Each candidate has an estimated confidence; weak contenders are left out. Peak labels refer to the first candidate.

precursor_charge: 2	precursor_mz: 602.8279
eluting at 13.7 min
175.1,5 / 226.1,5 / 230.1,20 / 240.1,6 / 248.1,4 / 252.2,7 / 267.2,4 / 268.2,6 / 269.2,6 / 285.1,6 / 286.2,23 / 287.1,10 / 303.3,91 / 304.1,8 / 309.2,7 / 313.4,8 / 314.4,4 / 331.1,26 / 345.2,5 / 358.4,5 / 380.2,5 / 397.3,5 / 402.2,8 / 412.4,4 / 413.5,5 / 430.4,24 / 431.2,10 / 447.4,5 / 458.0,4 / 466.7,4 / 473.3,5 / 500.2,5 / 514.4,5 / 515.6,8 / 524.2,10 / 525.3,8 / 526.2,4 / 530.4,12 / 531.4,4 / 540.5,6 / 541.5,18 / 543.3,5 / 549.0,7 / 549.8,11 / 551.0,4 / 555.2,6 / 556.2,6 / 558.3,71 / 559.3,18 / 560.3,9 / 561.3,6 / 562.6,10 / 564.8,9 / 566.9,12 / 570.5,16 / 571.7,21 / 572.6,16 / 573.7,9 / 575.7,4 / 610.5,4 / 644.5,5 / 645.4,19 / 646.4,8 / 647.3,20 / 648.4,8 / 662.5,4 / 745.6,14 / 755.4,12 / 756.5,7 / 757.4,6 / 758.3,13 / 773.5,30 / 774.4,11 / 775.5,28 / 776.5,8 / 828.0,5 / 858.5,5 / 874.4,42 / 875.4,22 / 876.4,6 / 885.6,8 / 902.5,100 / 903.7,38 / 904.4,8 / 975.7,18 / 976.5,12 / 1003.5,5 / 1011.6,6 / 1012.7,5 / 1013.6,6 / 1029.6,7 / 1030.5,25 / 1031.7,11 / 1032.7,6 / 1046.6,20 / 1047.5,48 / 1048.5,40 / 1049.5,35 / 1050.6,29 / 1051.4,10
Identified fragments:
m/z 175.1: y1
m/z 286.2: y2-NH3
m/z 303.3: y2 or a1
m/z 331.1: b1
m/z 402.2: a2
m/z 412.4: b2-H2O
m/z 430.4: b2
m/z 431.2: b2 iso1
m/z 530.4: a3
m/z 540.5: b3-H2O
m/z 541.5: b3-NH3
m/z 543.3: y4-NH3
m/z 558.3: b3
m/z 559.3: b3 iso1
m/z 645.4: b4
m/z 646.4: b4 iso1
m/z 647.3: y5
m/z 648.4: y5 iso1
m/z 755.4: b5-H2O
m/z 758.3: y6-NH3
m/z 773.5: b5
m/z 774.4: b5 iso1
m/z 775.5: y6
m/z 776.5: y6 iso1
m/z 874.4: y7
m/z 875.4: y7 iso1
m/z 885.6: b6-NH3
m/z 902.5: b6
m/z 903.7: b6 iso1
m/z 1030.5: b7
m/z 1031.7: b7 iso1
Peptide call: (+229.16)-TVQSQEQR
Conf.: 99%
Chemical formula: C46[13C]4H86N15[15N]O18
Monoisotopic mass: 1203.6411 Da
Precursor error: +0.2 ppm
Bonds covered: 7 of 7
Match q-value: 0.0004
Order not fixed by the main ion series: none

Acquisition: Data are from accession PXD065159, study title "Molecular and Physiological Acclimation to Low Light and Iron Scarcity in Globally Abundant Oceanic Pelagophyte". The sample was prepared from Pelagomonas calceolata. The sample: strain: CCMP1756; material: cells; medium: Aquil synthetic seawater; mixed conditions: iron replete, deplete and resupply at high and low light, day and night, plus pooled reference; fraction: 9. Peptides were produced with trypsin as the protease. The fragmentation method was CID, and the measurements were made on LTQ Orbitrap Velos. The fragment scans are low resolution (about ±0.5 m/z).